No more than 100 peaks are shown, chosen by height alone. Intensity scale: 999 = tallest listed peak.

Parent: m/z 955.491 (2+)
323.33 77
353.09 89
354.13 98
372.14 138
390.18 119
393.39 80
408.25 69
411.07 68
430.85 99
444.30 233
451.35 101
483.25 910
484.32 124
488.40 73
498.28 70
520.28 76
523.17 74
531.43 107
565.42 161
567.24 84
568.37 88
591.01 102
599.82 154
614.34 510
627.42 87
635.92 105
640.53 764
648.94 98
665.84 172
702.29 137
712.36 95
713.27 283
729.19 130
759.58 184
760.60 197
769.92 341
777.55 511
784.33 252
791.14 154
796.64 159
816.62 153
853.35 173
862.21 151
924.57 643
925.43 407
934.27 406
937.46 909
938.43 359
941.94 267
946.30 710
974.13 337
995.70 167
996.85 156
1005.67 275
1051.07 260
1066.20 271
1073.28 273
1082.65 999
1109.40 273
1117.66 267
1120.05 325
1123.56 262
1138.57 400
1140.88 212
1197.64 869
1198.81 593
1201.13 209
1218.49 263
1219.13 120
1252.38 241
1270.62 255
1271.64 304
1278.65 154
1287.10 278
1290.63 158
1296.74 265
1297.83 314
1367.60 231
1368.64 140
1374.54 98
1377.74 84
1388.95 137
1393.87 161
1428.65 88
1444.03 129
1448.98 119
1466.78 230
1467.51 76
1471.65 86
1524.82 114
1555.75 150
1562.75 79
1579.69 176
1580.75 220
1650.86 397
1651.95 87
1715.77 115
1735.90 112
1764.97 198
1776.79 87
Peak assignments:
354.13 b3
444.30 y4
483.25 b4
484.32 b4 isotope
498.28 y9^2
614.34 b5
635.92 b11^2
640.53 y6
648.94 y12^2
713.27 b6
759.58 y7-18
777.55 y7
924.57 y8
925.43 y8 isotope
946.30 precursor-18^2
995.70 y9
1082.65 y10
1197.64 y11
1198.81 y11 isotope
1270.62 b11
1296.74 y12
1367.60 b12
1368.64 b12 isotope
1466.78 b13
1562.75 b14-17
1579.69 b14
1650.86 b15
1651.95 b15 isotope
1735.90 a16
Putative peptide: [-17.0265]-QLEEMVDSAFHPVLAIK [99%]
Formula: C87H136N20O26S | Explained intensity: 44%

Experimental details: Species sampled: Arabidopsis thaliana. The digestion used trypsin. Acquisition was done on LTQ Orbitrap Velos. Expect fragment mass errors of up to 0.5 m/z.